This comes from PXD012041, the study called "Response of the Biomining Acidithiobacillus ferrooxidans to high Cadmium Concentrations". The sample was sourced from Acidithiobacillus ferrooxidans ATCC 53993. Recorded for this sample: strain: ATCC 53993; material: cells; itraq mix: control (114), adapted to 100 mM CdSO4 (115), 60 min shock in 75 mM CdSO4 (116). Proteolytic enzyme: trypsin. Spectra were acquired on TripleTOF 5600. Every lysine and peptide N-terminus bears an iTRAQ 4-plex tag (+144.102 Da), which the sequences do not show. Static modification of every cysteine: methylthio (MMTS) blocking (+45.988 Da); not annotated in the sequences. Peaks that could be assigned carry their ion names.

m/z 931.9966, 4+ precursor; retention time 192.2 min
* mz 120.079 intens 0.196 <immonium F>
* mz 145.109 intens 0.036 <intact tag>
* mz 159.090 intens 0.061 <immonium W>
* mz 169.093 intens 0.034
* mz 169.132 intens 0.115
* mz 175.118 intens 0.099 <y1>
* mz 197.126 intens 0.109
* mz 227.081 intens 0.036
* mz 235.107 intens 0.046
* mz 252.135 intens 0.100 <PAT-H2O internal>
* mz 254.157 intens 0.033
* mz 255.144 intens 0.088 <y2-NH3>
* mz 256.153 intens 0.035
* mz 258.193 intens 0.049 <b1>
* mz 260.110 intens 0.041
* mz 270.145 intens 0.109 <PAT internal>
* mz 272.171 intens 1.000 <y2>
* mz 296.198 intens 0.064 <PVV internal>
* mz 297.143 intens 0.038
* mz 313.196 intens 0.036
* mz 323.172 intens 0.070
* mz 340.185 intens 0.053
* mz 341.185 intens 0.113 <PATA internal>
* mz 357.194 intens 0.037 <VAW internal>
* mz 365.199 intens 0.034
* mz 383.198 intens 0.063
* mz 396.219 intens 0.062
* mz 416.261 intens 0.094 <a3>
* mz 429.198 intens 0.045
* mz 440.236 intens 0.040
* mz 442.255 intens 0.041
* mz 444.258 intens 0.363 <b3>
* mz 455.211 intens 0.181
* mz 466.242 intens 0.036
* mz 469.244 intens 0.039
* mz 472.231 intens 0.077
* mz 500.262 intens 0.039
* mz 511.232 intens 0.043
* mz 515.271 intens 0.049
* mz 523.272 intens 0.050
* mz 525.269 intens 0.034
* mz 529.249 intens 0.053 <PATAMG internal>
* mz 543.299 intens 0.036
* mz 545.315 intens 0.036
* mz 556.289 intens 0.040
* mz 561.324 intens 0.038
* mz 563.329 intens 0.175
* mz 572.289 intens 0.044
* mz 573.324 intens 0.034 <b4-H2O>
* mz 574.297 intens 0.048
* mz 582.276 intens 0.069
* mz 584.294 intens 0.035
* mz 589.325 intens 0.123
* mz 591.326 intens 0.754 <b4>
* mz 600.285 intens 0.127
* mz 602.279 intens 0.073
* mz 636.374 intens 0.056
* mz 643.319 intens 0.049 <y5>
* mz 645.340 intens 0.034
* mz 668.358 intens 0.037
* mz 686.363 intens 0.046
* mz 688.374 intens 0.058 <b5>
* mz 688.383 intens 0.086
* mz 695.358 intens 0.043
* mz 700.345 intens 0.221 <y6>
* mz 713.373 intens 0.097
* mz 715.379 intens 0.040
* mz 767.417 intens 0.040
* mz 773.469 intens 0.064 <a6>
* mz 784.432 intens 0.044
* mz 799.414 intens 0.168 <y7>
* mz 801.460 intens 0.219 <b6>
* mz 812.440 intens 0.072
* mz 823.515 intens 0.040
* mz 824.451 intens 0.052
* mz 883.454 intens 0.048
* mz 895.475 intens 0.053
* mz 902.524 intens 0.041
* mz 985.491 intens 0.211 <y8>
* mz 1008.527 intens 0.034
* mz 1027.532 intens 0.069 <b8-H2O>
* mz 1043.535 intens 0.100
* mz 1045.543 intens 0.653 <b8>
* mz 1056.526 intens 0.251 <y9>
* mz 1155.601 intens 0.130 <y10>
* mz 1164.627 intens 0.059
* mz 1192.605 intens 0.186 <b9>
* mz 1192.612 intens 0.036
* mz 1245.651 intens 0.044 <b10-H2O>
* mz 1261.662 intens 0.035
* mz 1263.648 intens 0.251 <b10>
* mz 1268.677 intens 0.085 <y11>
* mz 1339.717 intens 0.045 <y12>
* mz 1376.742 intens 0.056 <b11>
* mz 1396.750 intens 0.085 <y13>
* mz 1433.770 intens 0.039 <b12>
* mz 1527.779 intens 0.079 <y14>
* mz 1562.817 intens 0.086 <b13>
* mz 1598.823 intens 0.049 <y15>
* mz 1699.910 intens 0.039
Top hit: LGEFPLEDFALGEPVVPATAMGALVAWVGQQDPR
Probability: 99%
Theoretical neutral mass: 3723.9093 Da | Backbone bonds with an ion: 24 of 33 | Organism: Acidithiobacillus ferrooxidans | Observed mass: 3723.957 Da | Order not fixed by the main ion series: G2-E3, E7-D8, P14-T19, Q30-D32